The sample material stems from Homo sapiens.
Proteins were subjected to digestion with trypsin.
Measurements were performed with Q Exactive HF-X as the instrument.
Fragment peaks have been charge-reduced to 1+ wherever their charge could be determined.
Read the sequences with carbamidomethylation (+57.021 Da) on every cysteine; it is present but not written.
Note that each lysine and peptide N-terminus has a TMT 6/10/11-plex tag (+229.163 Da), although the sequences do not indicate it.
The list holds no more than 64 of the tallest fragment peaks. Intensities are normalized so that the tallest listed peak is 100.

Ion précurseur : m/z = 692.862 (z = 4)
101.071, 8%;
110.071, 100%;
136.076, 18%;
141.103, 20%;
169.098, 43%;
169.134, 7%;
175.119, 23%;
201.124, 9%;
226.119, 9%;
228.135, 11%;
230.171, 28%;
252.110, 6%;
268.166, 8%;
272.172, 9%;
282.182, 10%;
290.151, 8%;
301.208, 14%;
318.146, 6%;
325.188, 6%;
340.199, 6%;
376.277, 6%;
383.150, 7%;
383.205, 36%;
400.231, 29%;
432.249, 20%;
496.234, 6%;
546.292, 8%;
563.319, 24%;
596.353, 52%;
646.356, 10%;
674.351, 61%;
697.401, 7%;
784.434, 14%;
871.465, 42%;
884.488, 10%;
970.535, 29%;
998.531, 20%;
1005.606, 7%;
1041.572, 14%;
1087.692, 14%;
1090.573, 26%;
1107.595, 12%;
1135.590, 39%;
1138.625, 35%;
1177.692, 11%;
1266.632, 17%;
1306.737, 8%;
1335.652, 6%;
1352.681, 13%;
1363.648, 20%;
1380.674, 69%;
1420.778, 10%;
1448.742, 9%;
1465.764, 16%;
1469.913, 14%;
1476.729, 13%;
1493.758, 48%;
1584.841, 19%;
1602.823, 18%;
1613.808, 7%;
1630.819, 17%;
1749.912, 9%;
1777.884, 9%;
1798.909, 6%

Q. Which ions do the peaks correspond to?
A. 175.119 = y1, 400.231 = y3, 596.353 = y5, 697.401 = y6, 784.434 = y7, 871.465 = y8, 970.535 = y9, 1041.572 = y10, 1138.625 = y11, 301.208 = b1, 432.249 = b2, 546.292 = b3, 674.351 = b4, 884.488 = b6, 998.531 = b7, 1135.590 = b8, 1266.632 = b9, 1380.674 = b10, 1493.758 = b11, 1630.819 = b12, 1798.909 = b14, 383.205 = y3-NH3, 340.199 = y6-H2O++, 1363.648 = b10-NH3, 1476.729 = b11-NH3, 646.356 = a4, 1107.595 = a8, 1352.681 = a10, 1465.764 = a11, 1602.823 = a12, 141.103 = int. PA-CO, 169.098 = int. PA, 226.119 = int. QP, 228.135 = int. LN, 252.110 = int. NH, 268.166 = int. PAV, 325.188 = int. PLN, 383.150 = int. NHM, 496.234 = int. LNHM, 101.071 = imm. Q, 110.071 = imm. H, 230.171 = tag ion

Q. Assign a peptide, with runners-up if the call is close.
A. AMNQPLNHMNLHPAVSSTPVPQR
Probability: 99%

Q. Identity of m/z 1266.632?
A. The ion b9 accounts for m/z 1266.632: the first 9 residues (AMNQPLNHM), charge 1+.

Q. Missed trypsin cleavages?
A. Missed sites: 0.

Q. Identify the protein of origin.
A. WW domain-containing transcription regulator protein 1 (WWTR1, Q9GZV5), residues 158 to 180.

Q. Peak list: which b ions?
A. b1, b2, b3, b4, b6, b7, b8, b9, b10, b11, b12 and b14.